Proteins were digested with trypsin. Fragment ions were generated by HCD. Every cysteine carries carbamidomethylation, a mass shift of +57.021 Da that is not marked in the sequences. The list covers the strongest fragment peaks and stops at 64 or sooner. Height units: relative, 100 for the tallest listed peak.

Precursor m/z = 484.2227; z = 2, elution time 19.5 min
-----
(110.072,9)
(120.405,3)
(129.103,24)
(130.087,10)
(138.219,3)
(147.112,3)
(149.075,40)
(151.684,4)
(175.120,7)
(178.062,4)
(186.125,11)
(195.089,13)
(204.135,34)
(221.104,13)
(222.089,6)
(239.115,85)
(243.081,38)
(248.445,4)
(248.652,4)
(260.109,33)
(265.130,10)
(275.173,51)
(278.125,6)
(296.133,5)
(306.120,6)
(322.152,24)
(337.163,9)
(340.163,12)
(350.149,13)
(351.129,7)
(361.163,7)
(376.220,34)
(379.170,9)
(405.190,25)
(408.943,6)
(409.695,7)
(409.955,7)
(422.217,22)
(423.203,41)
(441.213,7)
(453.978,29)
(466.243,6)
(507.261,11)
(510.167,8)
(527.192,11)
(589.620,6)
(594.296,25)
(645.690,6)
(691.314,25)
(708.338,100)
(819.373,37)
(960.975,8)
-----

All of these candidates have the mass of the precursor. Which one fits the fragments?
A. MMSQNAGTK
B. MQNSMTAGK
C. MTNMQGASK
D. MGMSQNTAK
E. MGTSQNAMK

Answer: B
Matched fragment ions of the b and y series: 2 for A, 8 for B, 1 for C, 1 for D and 1 for E.

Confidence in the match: 0.99
Fragment matches:
129.103,y1-H2O
130.087,y1-NH3
147.112,y1
186.125,y2-H2O
204.135,y2
243.081,b2-NH3
260.109,b2
275.173,y3
376.220,y4
409.695,y8-H2O^2
507.261,y5
594.296,y6
691.314,y7-NH3
708.338,y7
819.373,y8-NH3